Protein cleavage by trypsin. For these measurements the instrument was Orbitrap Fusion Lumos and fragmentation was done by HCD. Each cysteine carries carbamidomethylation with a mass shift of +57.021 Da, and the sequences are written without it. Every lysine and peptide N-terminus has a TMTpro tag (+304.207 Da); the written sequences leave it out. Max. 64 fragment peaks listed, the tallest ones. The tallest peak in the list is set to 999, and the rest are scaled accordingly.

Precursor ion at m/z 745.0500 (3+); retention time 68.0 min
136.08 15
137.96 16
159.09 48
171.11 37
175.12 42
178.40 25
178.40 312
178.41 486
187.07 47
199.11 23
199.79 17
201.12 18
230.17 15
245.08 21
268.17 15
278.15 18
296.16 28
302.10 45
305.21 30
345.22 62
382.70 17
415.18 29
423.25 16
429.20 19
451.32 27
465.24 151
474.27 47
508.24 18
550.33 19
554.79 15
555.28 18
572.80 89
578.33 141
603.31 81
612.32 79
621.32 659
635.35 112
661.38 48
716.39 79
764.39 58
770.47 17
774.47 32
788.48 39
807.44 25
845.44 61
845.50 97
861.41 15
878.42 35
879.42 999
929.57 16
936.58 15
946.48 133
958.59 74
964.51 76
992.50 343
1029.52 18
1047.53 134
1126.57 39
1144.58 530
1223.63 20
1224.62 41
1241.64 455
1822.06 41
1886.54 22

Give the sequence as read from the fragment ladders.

The precursor m/z of 745.0500 at charge 3+ translates to a neutral mass of 2232.128 Da.

y series, read from the C-terminus, beginning at water plus a proton (19.018):
y1 175.12: +156.10 = R
y3 345.22: +170.10 = perhaps A + V, or G + L/I (order unknown)
y4 474.27: +129.05 = E
y5 603.31: +129.04 = E
y6 716.39: +113.08 = L/I
y7 845.44: +129.05 = E
y8 946.48: +101.04 = T
y9 1047.53: +101.05 = T
y10 1144.58: +97.05 = P
y11 1241.64: +97.06 = P
From: last y ion; to: whole peptide (MH+); difference: 991.50 = an unassigned stretch

b ladder, read from the N-terminal end, beginning with a proton (1.007):
b1 465.24: +464.23 = C(+57.02) with the terminal +304.21
b2 578.33: +113.09 = L/I
b3 635.35: +57.02 = G
b4 764.39: +129.04 = E
b5 879.42: +115.03 = D
b6 992.50: +113.08 = L/I

That gives CLGEDLPPTTELEE[170.10]R; these steps do not settle the rest. Any L could be I.

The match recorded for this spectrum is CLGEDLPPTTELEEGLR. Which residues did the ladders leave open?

GL accounts for the 170.10 gap (calc. 170.106).
Peptide mass: 2232.127 Da (calculated).

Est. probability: 99%
Peak labels: 175.12 is y1, 345.22 is y3, 474.27 is y4, 603.31 is y5, 716.39 is y6, 845.44 is y7, 946.48 is y8, 1047.53 is y9, 1144.58 is y10, 572.80 is y10++, 1241.64 is y11, 621.32 is y11++, 465.24 is b1, 578.33 is b2, 635.35 is b3, 764.39 is b4, 879.42 is b5, 992.50 is b6, 1029.52 is y9-H2O, 1126.57 is y10-H2O, 1223.63 is y11-H2O, 1224.62 is y11-NH3, 612.32 is y11-H2O++, 861.41 is b5-H2O, 550.33 is a2, 964.51 is a6, 171.11 is int. LG, 187.07 is int. GE, 199.11 is int. PT, 245.08 is int. ED, 278.15 is int. PPT-H2O, 296.16 is int. PPT, 302.10 is int. GED, 415.18 is int. LGED, 429.20 is int. PTTE, 305.21 is intact tag